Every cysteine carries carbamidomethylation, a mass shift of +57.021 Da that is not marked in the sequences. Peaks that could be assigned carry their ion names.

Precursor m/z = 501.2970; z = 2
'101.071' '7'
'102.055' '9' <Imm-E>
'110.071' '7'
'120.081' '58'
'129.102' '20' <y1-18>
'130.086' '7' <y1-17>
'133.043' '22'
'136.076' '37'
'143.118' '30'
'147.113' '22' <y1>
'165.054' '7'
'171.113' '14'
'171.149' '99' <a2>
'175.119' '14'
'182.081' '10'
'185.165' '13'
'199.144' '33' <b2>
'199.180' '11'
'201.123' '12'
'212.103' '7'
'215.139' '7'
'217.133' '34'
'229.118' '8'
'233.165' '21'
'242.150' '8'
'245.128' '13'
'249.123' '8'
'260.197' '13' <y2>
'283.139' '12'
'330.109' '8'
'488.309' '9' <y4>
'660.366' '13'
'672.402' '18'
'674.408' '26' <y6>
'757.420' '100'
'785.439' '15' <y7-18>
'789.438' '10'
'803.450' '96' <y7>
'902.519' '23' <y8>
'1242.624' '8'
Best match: VVESVDLLK (99%)
Chemical formula: C45H80N10O15 | Monoisotopic mass: 1000.5805 Da | Precursor error: -1.0 ppm | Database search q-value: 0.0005 | Precursor neutral mass: 1000.579 Da | Residues the ladder does not order: S4-V5, D6-L7

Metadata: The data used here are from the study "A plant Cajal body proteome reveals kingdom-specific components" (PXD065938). Sample organism: Nicotiana benthamiana. Experimental condition: material: leaf nuclear fractions and isolated Cajal bodies; extract: fluorescence-activated sorted nuclei and particles, crosslink reversed; method: label-free, Orbitrap Exploris 480, top20 HCD; pooled peak list. Proteolytic enzyme: trypsin. Multiply charged fragments may be listed at their singly charged m/z, since the data were charge-deconvoluted.